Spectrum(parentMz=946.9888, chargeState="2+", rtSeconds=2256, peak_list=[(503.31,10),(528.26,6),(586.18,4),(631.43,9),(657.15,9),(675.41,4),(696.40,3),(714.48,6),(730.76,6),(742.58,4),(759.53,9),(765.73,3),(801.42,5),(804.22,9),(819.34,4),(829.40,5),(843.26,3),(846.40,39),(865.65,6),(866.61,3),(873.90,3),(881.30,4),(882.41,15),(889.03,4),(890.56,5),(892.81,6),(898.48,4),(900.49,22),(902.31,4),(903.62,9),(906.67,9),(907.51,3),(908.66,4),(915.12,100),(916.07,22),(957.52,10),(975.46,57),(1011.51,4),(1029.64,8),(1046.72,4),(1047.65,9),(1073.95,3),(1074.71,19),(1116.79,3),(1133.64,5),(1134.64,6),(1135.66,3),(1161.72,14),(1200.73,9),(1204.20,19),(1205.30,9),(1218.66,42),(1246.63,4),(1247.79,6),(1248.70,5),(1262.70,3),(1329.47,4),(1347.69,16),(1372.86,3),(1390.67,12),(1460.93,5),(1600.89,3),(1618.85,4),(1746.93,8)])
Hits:
1. ATIFLEGSVESQQDLQK - 99%
Theoretical neutral mass: 1891.9527 Da | Share of listed intensity explained: 55% | Backbone bonds with an ion: 12 of 16 | Termini: one end was not made by the enzyme | Stretches of unproven order: A1-F4, D14-L15
Marked peaks: y4 503.31, b5-H2O 528.26, y5 631.43, b6 675.41, b7-H2O 714.48, y6-NH3 742.58, y6 759.53, b8-H2O 801.42, b8 819.34, y7-NH3 829.40, y7 846.40, a9 890.56, b9-H2O 900.49, y8-H2O 957.52, y8 975.46, b10-H2O 1029.64, b10 1047.65, y9 1074.71, b11-H2O 1116.79, b11 1134.64, b11 isotope 1135.66, y10 1161.72, y11-H2O 1200.73, y11 1218.66, b12 1262.70, y12 1347.69, b13-H2O 1372.86, b13 1390.67, y13 1460.93, b15-H2O 1600.89, b15 1618.85, b16 1746.93

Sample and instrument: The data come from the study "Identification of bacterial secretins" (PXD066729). Recorded for this sample: organism: Myxococcus xanthus; strain: DK1622; material: cell envelope. Proteins were digested with trypsin. Acquisition: CID on LTQ Orbitrap Elite. Fragments were measured at unit resolution, so match them within 0.5 m/z.